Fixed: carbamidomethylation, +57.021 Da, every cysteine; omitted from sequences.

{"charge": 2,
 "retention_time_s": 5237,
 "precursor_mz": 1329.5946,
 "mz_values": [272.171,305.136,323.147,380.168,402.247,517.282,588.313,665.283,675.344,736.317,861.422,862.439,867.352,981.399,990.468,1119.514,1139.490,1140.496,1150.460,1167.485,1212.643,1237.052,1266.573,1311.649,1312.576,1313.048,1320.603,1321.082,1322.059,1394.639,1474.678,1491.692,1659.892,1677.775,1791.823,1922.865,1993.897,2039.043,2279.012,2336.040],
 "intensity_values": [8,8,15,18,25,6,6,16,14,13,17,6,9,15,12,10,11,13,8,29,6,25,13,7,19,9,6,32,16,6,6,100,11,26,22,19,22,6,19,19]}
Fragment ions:
402.247 y3
517.282 y4
588.313 y5
675.344 y6
861.422 y7
990.468 y8
1119.514 y9
1266.573 y10
1394.639 y11
1491.692 y12
1677.775 y13
1791.823 y14
1922.865 y15
1993.897 y16
2279.012 y19
2336.040 y20
1237.052 y21++
323.147 b3
380.168 b4
665.283 b7
736.317 b8
867.352 b9
981.399 b10
1167.485 b11
1474.678 y12-NH3
305.136 b3-H2O
1150.460 b11-NH3
1139.490 a11
1321.082 precursor-NH3++
1140.496 a11 isotope
Suggested sequence: ANHGPGMAMNWPQFEEWSADLNR, near certain
Formula: C116H164N34O35S2 | Calculated mass: 2657.1540 Da | Error: +7.8 ppm | Cleavages seen: 17 of 22 | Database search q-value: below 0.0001 | Protein: Protein kinase C and casein kinase substrate in neurons protein 2 (PACSIN2, Q9UNF0) | Species: Homo sapiens

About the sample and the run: Sample origin: Homo sapiens. Recorded for this sample: material: anti-Flag immunoprecipitate from whole-cell lysate; extract: Flag affinity pull-down, SDS-PAGE gel bands. Digested with trypsin. The instrument in this experiment was Q Exactive HF; ions were fragmented by HCD.